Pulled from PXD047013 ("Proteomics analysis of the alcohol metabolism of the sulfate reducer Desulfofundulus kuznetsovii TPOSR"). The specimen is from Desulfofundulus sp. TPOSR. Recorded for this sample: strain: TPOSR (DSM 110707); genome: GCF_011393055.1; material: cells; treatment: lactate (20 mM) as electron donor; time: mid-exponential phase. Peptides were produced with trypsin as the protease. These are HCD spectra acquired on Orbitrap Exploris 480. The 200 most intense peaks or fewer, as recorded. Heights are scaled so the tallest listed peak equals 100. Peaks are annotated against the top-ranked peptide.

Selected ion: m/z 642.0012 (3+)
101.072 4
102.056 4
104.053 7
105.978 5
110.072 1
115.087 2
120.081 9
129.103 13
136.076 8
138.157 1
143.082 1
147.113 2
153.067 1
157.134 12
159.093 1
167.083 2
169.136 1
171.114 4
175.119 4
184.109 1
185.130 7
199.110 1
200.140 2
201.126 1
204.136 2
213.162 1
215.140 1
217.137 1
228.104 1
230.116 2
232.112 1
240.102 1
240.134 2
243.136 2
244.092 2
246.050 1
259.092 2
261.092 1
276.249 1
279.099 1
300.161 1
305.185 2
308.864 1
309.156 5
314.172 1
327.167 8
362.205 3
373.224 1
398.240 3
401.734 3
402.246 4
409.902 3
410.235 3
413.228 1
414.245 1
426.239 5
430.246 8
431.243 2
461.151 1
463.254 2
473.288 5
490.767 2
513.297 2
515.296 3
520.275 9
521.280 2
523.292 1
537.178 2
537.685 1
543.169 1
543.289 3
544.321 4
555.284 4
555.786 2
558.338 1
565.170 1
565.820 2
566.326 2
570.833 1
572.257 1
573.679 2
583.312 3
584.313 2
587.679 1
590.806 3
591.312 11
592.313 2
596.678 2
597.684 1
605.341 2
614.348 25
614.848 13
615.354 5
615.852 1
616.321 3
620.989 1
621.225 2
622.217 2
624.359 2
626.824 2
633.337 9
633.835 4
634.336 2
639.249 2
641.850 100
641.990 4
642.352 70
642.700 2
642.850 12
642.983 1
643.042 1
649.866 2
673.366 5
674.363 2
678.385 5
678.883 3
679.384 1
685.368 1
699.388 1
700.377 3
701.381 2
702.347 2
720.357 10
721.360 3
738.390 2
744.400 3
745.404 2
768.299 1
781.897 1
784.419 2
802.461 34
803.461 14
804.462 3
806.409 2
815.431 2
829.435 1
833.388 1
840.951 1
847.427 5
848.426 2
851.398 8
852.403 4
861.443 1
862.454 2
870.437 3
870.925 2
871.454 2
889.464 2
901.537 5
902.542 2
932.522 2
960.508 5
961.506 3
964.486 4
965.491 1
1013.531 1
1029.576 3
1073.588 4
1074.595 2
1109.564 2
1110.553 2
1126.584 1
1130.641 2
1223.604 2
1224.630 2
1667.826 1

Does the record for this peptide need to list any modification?
No reportable modification.

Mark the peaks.
147.11 (y1) | 204.14 (y2) | 305.19 (y3) | 362.21 (y4) | 463.25 (y5) | 520.28 (y6) | 591.31 (y7) | 720.36 (y8) | 851.40 (y9) | 964.49 (y10) | 1224.63 (y12) | 870.44 (y16^2) | 185.13 (b2) | 314.17 (b3) | 572.26 (b5) | 847.43 (b7) | 960.51 (b8) | 1073.59 (b9) | 781.90 (b14^2) | 129.10 (y1-18) | 702.35 (y8-18) | 833.39 (y9-18) | 861.44 (y16-18^2) | 157.13 (a2) | 230.12 (internal-AGT) | 102.06 (imm. E) | 104.05 (imm. M) | 120.08 (imm. F) | 521.28 (y6 13C) | 592.31 (y7 13C) | 721.36 (y8 13C) | 848.43 (b7 13C) | 852.40 (y9 13C) | 961.51 (b8 13C) | 965.49 (y10 13C) | 1074.60 (b9 13C)

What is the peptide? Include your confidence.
{"ALEEEKFLLMEAGTGTGK": "almost certain"}

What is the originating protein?
3'-5' exonuclease DinG (dinG, A0A1M6DII0, Desulfofundulus thermosubterraneus), residues 265 to 282.

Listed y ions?
y1, y2, y3, y4, y5, y6, y7, y8, y9, y10, y12 and y16.

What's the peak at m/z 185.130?
m/z 185.130, ion b2, the first 2 residues (AL), charge 1+.